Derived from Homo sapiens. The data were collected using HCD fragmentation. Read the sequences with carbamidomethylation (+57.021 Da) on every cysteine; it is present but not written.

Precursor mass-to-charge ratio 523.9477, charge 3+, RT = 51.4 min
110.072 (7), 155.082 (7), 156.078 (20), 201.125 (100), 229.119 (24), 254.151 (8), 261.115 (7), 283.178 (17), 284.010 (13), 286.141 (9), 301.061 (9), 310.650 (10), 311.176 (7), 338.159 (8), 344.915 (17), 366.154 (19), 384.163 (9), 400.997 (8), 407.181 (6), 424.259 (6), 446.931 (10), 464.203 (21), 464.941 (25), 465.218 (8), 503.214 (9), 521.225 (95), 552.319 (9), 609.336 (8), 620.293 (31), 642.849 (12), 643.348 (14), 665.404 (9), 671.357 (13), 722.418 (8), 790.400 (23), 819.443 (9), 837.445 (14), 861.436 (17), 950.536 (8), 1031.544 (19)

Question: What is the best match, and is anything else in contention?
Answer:
- DLGPGVGLAGLVGGGGHH: 99%

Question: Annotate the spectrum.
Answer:
y(1): 156.078
y(4): 407.181
y(5): 464.203
y(6): 521.225
y(6)²⁺: 261.115
y(7): 620.293
y(7)²⁺: 310.650
y(9): 790.400
y(10): 861.436
y(12): 1031.544
y(15)²⁺: 642.849
y(16)²⁺: 671.357
b(2): 229.119
b(3): 286.141
b(10): 837.445
b(11): 950.536
b(10)-H2O: 819.443
a(2): 201.125
int(GP): 155.082
int(PGV): 254.151
int(PGVGL): 424.259
H immonium: 110.072
y(15)²⁺ isotope: 643.348